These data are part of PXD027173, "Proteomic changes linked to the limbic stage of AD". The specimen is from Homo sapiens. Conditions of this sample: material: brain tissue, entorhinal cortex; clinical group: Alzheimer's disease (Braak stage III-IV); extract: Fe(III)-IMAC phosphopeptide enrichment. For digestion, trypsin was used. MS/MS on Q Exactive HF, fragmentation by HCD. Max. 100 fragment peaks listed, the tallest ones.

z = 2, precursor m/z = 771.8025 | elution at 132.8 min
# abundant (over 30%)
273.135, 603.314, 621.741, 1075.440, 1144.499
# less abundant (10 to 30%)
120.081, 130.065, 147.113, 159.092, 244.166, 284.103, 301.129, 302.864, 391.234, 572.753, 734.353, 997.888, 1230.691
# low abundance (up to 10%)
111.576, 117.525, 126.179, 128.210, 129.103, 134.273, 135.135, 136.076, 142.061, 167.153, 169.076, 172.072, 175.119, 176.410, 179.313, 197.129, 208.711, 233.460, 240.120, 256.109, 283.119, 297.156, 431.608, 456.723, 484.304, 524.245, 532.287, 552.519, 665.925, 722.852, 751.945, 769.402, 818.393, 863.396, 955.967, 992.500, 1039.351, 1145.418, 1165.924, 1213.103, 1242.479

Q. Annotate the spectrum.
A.
- y1 +K, 147.113
- y2 +P, 244.166
- y3 +F, 391.234
- y5 +PD, 603.314
- y6 +M, 734.353
- y7 +E, 863.396
- y9 +S(+79.97)D, 1145.418
- y10 +P, 1242.479
- y10^2+, 621.741
- b2 +NW, 301.129
- y1-18, 129.103
- y10-98, 1144.499
- y10-98^2+, 572.753
- b2-18, 283.119
- b2-17, 284.103
- a2, 273.135
- F immonium, 120.081
- W immonium, 159.092

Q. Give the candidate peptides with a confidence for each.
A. NWPS(+79.97)DEMPDFPK, 99%

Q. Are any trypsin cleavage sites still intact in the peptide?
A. Zero missed sites.